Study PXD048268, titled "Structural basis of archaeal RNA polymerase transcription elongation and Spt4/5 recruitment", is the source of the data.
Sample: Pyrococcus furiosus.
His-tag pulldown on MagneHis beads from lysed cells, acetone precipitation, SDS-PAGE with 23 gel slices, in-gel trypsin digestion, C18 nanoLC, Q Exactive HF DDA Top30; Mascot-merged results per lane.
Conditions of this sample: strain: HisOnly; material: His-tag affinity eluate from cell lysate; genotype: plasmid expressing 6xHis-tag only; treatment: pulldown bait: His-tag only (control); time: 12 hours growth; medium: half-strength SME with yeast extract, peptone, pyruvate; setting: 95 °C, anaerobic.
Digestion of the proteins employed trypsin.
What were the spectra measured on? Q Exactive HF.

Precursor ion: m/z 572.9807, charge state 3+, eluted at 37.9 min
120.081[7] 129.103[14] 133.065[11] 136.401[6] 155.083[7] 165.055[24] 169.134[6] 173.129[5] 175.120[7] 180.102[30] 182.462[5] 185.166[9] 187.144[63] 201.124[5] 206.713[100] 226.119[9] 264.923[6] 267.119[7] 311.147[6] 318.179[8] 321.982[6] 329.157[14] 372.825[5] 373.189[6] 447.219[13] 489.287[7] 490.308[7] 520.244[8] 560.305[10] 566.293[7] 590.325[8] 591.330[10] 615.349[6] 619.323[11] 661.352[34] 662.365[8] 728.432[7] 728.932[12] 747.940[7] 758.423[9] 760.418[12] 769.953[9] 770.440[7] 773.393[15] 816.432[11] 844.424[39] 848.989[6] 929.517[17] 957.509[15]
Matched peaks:
m/z 120.081: Imm-F
m/z 129.103: y1-H2O
m/z 226.119: int PGA
m/z 318.179: y3
m/z 447.219: y4
m/z 520.244: b4
m/z 560.305: y5
m/z 619.323: b5
m/z 661.352: y6
m/z 760.418: y7
m/z 773.393: b7
m/z 816.432: a8
m/z 844.424: b8
m/z 929.517: a9
m/z 957.509: b9
Peptide: SRFEVPGALVTIEGNK
P(correct): 99%
Modifications: none
Chemical formula: C76H125N21O24
Precursor error: -0.2 ppm
Share of listed intensity explained: 34%
Bonds covered: 9 of 15
Protein: Translation initiation factor 2 subunit beta (eif2b, Q8U3I5)
Position in protein: 28-43
Protein's organism: Pyrococcus furiosus
Order not shown by the fragments: S1-E4, P6-G7, G14-K16